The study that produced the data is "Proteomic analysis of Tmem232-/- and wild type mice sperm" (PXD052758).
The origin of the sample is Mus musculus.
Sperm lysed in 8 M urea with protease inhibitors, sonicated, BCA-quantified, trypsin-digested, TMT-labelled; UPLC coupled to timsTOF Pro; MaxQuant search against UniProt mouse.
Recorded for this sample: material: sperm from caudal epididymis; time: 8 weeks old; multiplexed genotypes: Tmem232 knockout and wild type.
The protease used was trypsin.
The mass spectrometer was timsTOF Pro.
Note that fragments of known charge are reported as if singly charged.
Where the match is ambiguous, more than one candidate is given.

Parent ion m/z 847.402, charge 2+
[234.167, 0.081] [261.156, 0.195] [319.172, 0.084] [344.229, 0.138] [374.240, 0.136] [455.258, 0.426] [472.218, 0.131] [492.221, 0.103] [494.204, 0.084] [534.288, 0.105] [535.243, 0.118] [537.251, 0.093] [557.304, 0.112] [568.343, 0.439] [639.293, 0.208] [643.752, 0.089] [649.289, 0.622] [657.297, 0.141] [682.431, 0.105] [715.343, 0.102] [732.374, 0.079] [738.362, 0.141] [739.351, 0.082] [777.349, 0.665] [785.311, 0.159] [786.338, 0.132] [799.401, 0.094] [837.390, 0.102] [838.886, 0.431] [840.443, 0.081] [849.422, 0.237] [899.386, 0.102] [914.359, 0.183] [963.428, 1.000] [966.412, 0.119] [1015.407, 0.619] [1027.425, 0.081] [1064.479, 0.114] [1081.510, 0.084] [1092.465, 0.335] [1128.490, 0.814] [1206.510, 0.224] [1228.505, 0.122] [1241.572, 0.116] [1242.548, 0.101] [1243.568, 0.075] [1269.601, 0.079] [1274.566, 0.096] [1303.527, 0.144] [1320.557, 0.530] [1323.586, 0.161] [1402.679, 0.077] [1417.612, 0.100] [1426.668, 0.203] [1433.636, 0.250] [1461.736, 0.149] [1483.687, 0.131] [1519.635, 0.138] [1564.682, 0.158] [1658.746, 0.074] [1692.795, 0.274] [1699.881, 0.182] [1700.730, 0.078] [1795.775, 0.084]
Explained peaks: 319.172 -> y3; 535.243 -> y5; 649.289 -> y6; 777.349 -> y7; 963.428 -> y8; 1092.465 -> y9; 1206.510 -> y10; 1320.557 -> y11; 1433.636 -> y12; 261.156 -> b2; 374.240 -> b3; 1303.527 -> y11-NH3; 838.886 -> precursor-NH3++
Proposed sequence: IFINNEWQNSESGR (99%)
Monoisotopic mass: 1692.7856 Da
Share of listed intensity explained: 37%
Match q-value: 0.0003
Taxon: Mus musculus
Measured neutral mass: 1692.789 Da